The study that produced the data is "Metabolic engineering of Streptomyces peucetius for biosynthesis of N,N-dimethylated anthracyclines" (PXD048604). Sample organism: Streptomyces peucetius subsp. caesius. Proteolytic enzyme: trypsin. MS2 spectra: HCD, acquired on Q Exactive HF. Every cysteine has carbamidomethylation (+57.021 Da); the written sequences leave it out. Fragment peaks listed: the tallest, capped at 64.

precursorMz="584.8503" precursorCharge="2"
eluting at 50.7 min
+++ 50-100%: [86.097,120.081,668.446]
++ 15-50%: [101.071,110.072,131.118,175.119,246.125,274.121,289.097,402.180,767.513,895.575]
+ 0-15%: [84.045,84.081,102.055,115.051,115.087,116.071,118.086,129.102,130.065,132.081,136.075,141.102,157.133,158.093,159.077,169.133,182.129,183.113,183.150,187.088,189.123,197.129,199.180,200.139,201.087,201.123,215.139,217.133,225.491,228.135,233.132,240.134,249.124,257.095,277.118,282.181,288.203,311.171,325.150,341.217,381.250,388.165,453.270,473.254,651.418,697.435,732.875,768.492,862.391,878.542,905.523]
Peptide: LCQVPLAVLR
Match confidence: confident
Modified residues: only the fixed ones
Formula: C52H93N15O13S
Calculated mass: 1167.6798 Da
Precursor error: +5.3 ppm
Matched intensity: 57%
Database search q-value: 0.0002
Neutral mass: 1167.686 Da
Order not fixed by the main ion series: L1-C2, P5-V8
Peak identities: {"imm Q-NH3": 84.045, "imm L/I": 86.097, "imm Q": 101.071, "y1-NH3": 158.093, "VP-CO internal": 169.133, "y1": 175.119, "VP internal": 197.129, "QV-CO internal": 200.139, "QV internal": 228.135, "a2": 246.125, "b2": 274.121, "PLA internal": 282.181, "y2": 288.203, "CQ internal": 289.097, "VPLA internal": 381.250, "CQV internal": 388.165, "b3": 402.180, "y6-NH3": 651.418, "y6": 668.446, "y7": 767.513, "y8-NH3": 878.542, "y8": 895.575}